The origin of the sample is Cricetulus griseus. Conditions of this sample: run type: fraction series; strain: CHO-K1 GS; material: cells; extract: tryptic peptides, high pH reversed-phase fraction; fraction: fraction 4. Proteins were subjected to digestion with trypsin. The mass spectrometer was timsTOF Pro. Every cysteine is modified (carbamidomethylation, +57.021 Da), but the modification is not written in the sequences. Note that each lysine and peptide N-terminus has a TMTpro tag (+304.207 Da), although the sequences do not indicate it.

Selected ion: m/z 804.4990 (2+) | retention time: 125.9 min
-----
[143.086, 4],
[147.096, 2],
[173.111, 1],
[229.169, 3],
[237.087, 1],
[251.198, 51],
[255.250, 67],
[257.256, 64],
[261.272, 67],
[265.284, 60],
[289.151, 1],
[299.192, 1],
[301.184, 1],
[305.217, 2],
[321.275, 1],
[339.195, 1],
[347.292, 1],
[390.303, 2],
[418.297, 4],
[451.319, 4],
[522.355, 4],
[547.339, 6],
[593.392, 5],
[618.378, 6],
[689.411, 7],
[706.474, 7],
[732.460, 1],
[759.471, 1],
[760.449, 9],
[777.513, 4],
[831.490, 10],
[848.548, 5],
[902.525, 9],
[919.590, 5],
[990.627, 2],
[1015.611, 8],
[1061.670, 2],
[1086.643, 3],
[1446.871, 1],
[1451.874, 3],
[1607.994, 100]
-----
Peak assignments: 390.303 = a1, 418.297 = b1, 451.319 = y1, 522.355 = y2, 547.339 = b2, 593.392 = y3, 618.378 = b3, 689.411 = b4, 706.474 = y4, 732.460 = a5, 760.449 = b5, 777.513 = y5, 831.490 = b6, 848.548 = y6, 902.525 = b7, 919.590 = y7, 990.627 = y8, 1015.611 = b8, 1061.670 = y9, 1086.643 = b9, 1607.994 = p
Peptide: LEAAAAALAAK
Est. probability: 99%
Modified residues: only the fixed ones; Mass error: -4.3 ppm; Cleavages seen: 10 of 10; Measured neutral mass: 1606.983 Da